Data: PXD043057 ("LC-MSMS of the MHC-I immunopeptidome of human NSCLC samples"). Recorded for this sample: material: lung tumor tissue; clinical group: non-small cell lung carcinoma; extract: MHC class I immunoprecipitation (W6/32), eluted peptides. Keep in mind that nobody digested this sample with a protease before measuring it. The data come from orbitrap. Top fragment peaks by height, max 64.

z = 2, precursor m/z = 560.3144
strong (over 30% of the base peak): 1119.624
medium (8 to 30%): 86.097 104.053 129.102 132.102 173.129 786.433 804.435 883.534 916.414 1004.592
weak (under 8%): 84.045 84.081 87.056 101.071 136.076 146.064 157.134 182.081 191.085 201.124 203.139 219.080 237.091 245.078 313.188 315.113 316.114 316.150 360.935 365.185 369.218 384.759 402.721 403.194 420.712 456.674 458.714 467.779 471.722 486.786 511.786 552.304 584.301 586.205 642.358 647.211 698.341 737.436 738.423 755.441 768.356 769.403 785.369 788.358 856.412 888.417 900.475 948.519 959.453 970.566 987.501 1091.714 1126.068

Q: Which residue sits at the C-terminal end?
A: Methionine, i.e. M.

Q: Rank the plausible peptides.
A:
1. DLREKLKSM - 99%

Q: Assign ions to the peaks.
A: 1119.624: prec | 1004.592: y8 | 883.534: b7 | 104.053: Imm-M | 86.097: Imm-L/I | 755.441: b6 | 219.080: y2-H2O | 970.566: b8 | 201.124: a2 | 237.091: y2 | 84.081: Imm-K-NH3 | 737.436: b6-H2O | 642.358: b5 | 365.185: y3 | 84.045: Imm-E-H2O | 369.218: b6-H2O 2+
Probably mixed in: MSNPRAMQAL/2 at m/z 559.78, with 132.102: y1 | 203.139: y2 | 786.433: y7 | 788.358: b7 | 900.475: y8 | 916.414: b8 | 987.501: y9